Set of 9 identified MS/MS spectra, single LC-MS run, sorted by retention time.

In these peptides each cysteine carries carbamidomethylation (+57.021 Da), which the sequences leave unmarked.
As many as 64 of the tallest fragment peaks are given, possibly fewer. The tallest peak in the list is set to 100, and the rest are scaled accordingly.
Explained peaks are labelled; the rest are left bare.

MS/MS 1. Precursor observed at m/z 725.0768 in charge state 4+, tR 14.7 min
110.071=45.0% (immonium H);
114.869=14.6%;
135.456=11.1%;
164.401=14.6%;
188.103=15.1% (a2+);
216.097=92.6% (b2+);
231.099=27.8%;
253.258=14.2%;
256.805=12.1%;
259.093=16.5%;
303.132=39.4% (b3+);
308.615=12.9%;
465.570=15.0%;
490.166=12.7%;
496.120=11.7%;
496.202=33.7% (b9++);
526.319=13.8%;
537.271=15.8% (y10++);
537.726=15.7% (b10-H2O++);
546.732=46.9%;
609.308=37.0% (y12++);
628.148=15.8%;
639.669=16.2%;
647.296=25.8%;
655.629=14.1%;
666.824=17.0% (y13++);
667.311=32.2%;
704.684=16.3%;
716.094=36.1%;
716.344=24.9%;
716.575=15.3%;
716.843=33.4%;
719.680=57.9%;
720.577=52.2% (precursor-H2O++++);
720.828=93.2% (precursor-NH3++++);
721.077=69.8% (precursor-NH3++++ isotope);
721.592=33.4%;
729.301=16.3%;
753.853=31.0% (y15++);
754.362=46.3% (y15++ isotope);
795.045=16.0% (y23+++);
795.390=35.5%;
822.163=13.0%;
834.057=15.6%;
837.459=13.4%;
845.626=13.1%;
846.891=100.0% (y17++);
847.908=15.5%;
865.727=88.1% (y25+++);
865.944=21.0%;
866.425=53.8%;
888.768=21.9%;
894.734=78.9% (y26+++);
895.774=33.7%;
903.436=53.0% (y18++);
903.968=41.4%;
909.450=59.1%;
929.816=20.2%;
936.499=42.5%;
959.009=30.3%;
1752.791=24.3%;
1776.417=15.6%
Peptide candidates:
* TNSPDHSDHTLSVSSDSGHSTASARTDK [90%]
Precursor neutral mass: 2896.278 Da
Residues whose order the peaks leave open: T1-N2, P4-D5, H6-H9, S12-V13, S17-G18, H19-K28

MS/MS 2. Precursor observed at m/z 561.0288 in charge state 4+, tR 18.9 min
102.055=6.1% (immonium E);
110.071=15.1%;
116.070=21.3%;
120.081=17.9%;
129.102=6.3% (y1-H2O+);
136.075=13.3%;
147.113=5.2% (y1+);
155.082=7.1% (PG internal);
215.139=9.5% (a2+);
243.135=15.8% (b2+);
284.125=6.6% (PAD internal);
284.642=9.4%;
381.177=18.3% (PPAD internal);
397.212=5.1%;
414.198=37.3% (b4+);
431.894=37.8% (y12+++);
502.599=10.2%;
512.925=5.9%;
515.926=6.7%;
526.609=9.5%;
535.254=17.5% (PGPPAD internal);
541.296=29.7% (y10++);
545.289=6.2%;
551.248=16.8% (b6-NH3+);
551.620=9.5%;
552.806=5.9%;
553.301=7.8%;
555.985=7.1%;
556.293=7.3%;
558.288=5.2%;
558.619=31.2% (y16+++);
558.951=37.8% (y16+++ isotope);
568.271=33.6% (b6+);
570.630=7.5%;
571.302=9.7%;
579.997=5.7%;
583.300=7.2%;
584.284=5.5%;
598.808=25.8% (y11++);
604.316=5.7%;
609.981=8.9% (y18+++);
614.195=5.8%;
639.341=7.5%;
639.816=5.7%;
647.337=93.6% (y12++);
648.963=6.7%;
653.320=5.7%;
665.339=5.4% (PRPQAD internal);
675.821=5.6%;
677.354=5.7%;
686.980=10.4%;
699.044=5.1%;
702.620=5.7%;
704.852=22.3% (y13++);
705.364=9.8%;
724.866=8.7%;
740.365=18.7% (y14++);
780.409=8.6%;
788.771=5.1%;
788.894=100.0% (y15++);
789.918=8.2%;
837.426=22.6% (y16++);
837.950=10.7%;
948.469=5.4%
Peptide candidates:
* LEGNPGPPADPDGGPRPQADRK [90%]
Precursor neutral mass: 2240.086 Da
Residues whose order the peaks leave open: L1-E2, G3-N4, P5-G6, G13-R21

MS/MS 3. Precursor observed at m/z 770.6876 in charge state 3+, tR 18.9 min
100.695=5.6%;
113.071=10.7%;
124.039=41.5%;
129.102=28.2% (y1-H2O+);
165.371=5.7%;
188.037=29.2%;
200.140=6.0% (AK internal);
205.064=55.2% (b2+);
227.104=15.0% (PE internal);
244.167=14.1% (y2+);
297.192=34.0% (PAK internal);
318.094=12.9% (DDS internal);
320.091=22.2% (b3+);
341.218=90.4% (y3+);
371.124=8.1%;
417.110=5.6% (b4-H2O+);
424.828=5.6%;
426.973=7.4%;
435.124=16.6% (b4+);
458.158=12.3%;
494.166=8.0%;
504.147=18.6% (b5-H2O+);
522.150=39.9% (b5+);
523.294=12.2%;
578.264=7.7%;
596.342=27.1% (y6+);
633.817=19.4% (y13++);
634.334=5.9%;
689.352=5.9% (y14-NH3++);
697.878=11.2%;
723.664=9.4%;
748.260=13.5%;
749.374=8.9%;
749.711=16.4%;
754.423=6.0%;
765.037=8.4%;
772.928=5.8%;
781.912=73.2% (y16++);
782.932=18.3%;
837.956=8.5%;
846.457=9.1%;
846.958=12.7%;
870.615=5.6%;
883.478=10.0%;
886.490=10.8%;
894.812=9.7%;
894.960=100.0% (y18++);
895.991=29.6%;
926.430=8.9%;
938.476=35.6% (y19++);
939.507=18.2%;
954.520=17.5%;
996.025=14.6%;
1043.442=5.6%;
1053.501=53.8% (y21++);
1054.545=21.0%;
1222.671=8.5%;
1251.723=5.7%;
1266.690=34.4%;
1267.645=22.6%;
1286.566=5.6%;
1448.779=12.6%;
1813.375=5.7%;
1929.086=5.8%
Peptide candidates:
* GM(+15.99)DDSPEPAKPSQAEGTPGTPPK [99%]
Precursor neutral mass: 2309.041 Da
Residues whose order the peaks leave open: G1-M2, P6-E7, P8-K10, P11-T17, P18-T20, P22-K23

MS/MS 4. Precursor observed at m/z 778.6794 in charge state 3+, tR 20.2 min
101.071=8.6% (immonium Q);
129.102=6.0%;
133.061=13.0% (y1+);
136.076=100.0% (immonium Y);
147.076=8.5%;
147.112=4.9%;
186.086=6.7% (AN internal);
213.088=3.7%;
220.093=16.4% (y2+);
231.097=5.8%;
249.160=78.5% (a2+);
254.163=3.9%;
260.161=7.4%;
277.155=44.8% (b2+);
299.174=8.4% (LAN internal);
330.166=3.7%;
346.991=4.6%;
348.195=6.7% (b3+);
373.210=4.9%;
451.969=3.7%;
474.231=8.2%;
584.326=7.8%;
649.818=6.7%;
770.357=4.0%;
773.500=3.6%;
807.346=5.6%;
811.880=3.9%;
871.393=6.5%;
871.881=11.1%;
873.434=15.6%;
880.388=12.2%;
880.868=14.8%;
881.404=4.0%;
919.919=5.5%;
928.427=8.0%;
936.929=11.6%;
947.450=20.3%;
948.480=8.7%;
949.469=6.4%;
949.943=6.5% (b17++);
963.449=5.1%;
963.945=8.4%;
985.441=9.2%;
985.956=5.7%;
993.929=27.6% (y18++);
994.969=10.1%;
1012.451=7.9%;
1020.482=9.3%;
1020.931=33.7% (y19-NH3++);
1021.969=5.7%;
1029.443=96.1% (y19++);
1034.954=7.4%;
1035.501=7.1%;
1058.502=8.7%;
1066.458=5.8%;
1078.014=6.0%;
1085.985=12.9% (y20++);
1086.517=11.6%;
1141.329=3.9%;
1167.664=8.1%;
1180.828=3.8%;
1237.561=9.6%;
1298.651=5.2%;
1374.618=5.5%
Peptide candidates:
* YLANIEQQHGNSGRNSESESN [90%]
Precursor neutral mass: 2333.016 Da
Residues whose order the peaks leave open: N4-E17, S18-E19

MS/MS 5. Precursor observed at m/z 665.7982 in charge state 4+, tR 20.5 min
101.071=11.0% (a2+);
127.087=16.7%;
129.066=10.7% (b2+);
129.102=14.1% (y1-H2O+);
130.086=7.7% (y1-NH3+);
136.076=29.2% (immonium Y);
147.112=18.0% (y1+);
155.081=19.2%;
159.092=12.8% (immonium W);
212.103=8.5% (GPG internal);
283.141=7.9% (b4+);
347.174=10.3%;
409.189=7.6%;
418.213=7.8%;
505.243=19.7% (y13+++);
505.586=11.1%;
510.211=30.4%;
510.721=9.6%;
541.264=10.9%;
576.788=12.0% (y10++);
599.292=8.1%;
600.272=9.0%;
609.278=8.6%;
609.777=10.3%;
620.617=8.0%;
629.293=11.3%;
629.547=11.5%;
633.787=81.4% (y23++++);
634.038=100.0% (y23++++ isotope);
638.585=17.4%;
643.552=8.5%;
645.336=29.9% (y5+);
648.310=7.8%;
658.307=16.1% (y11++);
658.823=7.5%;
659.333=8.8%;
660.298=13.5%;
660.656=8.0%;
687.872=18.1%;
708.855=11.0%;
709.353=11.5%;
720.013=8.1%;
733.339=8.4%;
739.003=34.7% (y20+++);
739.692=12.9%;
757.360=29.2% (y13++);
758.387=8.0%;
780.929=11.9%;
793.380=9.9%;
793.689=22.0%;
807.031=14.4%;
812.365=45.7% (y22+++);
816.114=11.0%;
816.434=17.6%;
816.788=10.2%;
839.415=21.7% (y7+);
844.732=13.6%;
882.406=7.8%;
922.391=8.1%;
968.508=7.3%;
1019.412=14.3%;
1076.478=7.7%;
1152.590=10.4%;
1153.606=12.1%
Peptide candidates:
* AGPGYGGRNDSDPTYGQQGHPNTWK [90%]
Precursor neutral mass: 2659.164 Da
Residues whose order the peaks leave open: A1-G2, G6-D12, P13-T14, G16-Q18, G19-H20, P21-W24

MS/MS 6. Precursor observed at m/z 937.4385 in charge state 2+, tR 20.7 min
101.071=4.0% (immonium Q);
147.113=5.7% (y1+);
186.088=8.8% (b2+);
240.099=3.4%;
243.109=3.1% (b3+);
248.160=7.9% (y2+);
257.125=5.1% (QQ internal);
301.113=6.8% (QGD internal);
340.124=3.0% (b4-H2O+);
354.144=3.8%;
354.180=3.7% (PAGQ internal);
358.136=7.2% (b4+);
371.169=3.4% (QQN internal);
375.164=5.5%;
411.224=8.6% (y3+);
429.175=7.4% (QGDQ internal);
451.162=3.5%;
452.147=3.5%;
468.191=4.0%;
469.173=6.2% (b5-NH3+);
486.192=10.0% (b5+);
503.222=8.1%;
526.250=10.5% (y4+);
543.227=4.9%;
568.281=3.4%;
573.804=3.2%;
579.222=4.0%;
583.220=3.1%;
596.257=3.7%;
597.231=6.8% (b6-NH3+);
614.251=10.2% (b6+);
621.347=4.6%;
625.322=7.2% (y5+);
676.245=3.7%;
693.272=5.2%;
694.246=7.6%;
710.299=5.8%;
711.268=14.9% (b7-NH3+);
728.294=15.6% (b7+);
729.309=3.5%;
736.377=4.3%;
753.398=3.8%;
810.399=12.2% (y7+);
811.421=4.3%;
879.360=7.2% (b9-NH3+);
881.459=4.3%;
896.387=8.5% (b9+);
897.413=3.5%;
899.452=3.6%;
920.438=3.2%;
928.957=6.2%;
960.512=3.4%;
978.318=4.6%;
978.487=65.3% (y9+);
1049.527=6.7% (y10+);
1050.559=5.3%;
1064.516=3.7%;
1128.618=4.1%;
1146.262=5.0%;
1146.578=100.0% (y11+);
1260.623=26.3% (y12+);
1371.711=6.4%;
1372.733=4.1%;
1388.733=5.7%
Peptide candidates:
* GQGDQQNPAPAGQVDYTK [99%]
Precursor neutral mass: 1872.862 Da
Residues whose order the peaks leave open: G1-Q2, P10-A11, G12-Q13

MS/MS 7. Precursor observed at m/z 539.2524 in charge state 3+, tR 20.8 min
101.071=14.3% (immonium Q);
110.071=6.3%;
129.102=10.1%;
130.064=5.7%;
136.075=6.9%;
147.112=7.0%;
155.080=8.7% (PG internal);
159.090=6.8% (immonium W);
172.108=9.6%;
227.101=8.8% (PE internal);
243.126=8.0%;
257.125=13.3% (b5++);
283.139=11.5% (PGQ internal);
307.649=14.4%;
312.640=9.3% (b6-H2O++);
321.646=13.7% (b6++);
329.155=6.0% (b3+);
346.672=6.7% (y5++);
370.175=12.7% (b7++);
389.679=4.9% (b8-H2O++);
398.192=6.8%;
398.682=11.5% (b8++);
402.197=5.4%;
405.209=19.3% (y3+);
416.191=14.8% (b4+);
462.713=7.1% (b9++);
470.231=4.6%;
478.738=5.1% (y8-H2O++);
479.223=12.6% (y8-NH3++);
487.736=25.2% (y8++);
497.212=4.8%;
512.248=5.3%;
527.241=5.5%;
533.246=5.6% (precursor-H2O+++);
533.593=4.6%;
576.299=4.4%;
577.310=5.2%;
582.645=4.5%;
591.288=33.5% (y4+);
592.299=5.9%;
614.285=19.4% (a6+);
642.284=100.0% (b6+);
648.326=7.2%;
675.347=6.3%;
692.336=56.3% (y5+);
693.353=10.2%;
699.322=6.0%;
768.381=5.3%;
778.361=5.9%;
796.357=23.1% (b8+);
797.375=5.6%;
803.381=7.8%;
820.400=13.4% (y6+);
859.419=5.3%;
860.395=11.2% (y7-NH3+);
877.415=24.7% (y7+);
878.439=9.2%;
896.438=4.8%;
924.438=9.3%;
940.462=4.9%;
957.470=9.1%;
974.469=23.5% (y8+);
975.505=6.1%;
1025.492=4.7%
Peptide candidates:
* GDRSPEPGQTWTRE [99%]
Precursor neutral mass: 1614.735 Da
Residues whose order the peaks leave open: G1-R3, T12-E14

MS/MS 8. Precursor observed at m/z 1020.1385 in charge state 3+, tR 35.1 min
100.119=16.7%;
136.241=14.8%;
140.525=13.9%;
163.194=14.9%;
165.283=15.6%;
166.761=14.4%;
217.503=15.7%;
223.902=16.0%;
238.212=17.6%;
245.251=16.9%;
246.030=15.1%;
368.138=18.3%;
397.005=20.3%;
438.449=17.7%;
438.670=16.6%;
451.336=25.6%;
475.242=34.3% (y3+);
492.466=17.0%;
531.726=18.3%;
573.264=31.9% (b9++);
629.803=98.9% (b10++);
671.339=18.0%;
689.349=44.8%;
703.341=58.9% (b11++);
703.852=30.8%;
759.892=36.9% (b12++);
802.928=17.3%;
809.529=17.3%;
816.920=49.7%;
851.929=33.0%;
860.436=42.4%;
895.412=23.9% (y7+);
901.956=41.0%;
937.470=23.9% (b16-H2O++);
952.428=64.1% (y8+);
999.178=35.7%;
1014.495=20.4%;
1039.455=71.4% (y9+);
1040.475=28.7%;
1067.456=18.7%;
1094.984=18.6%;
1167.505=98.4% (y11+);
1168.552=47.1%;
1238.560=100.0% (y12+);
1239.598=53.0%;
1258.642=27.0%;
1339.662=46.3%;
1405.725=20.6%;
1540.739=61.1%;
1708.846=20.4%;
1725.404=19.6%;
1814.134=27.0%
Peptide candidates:
* ANM(+15.99)QHRYVELFLNSTAGASGGAYEHRY [90%]
Precursor neutral mass: 3057.394 Da
Residues whose order the peaks leave open: A1-E9, N13-T15, G17-A18, G21-E24, H25-Y27

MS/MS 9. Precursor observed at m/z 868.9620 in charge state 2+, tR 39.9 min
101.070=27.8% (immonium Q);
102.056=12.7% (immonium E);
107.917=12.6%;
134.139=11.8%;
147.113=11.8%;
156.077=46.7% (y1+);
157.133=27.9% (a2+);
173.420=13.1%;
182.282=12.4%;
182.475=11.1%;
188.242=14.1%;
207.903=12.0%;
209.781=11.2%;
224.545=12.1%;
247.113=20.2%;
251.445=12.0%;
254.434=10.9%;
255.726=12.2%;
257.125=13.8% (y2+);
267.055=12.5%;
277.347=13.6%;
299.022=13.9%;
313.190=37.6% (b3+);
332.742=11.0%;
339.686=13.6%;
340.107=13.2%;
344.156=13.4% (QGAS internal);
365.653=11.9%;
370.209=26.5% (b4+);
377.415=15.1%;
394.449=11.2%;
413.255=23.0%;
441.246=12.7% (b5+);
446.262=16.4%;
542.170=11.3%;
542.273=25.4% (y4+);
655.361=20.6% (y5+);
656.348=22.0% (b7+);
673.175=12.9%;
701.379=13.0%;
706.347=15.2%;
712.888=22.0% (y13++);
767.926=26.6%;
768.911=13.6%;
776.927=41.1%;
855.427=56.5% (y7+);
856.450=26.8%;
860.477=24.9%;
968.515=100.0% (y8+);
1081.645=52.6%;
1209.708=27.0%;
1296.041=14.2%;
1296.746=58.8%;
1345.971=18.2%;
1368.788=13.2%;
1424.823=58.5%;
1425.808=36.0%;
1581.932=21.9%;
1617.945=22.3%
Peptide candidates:
* ALQGASQIIAEIRETH [99%]
Precursor neutral mass: 1735.909 Da
Residues whose order the peaks leave open: A1-Q3, S6-Q7, A10-E11, R13-E14

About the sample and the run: The sample derives from Homo sapiens. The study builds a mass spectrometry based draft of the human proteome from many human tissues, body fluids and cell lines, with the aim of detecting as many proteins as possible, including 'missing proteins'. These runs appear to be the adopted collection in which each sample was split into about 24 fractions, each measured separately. Which fragmentation method? HCD.